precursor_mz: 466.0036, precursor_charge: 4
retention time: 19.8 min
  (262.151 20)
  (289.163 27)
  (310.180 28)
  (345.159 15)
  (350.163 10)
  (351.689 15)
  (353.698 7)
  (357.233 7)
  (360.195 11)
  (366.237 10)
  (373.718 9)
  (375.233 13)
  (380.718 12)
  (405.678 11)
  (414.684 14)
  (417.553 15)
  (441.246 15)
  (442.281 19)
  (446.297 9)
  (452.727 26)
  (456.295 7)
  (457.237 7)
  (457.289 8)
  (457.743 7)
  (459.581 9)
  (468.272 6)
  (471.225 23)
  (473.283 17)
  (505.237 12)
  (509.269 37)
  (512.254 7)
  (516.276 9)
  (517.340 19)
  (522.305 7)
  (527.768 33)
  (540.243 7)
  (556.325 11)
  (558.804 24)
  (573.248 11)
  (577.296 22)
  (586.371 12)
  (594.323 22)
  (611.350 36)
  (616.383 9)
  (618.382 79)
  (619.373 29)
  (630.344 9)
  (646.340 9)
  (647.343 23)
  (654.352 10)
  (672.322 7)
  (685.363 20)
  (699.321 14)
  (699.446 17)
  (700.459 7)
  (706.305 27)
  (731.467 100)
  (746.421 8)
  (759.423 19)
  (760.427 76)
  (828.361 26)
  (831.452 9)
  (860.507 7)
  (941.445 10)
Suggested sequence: KNPTLGPVLIEGHTDNR (0.99)
Mods: none | Chemical formula: C80H133N25O26 | Error: -0.0 ppm | Share of listed intensity explained: 25% | Residues the ladder does not order: K1-T4, L5-G6, G12-H13, T14-D15, N16-R17
Fragment ions: 289.16 [y2], 350.16 [y6++], 405.68 [y7-H2O++], 414.68 [y7++], 417.55 [y11+++], 441.25 [b4], 471.23 [y8++], 505.24 [y4], 527.77 [y9++], 577.30 [y10++], 594.32 [b6-NH3], 611.35 [b6], 699.32 [y6], 828.36 [y7], 941.45 [y8]

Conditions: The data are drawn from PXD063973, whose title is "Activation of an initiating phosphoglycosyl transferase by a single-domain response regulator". Taxonomy: Myxococcus xanthus DK 1622. Sample conditions: strain: DK1622 background; material: cells. Digestion protease: trypsin. Which instrument and fragmentation? Orbitrap Exploris 480 and HCD.